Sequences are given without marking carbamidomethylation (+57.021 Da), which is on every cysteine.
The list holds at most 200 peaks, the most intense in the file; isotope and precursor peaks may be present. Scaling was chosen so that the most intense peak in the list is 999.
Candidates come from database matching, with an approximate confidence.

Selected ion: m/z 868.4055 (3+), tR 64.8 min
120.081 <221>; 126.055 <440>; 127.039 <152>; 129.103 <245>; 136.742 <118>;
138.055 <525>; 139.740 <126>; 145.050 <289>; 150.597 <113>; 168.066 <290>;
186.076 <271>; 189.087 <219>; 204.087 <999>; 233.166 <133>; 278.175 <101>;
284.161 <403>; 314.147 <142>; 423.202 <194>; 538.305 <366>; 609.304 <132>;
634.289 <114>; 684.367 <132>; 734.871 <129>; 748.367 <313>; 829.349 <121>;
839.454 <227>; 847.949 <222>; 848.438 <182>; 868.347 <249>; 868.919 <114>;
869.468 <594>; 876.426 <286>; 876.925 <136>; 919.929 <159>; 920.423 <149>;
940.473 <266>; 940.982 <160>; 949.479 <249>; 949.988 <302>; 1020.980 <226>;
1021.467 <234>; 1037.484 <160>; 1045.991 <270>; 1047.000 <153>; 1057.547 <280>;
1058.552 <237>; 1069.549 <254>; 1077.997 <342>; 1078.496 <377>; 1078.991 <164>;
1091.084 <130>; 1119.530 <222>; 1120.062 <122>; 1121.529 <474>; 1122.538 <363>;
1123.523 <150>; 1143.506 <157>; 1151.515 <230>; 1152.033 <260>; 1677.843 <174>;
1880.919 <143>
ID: STLFNSDSPQSW(+3.99)KPFEPIDTM(+15.99)R (prob. 0.35)
Observed mass: 2602.195 Da
Peak labels: 120.081 -> immonium F, 189.087 -> b2, 284.161 -> b3-H2O, 423.202 -> y3, 634.289 -> y5-NH3, 684.367 -> y6-CH4SO, 748.367 -> y6, 876.426 -> y14++, 876.925 -> y14++ iso1, 919.929 -> y15++, 920.423 -> y15++ iso1, 1020.980 -> y17++, 1045.991 -> y18-CH4SO++, 1077.997 -> y18++, 1078.496 -> y18++ iso1, 1078.991 -> y18++ iso2, 1119.530 -> y19-CH4SO++, 1121.529 -> y9, 1122.538 -> y9 iso1, 1151.515 -> y19++

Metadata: The study covers Lathyrus oleraceus and Aspergillus oryzae RIB40. Experimental condition: material: aqueous extract of colonized pea; time: 7 days; medium: whole yellow pea (solid-state fermentation). The enzyme used for digestion was trypsin. Data acquired on Orbitrap Exploris 480.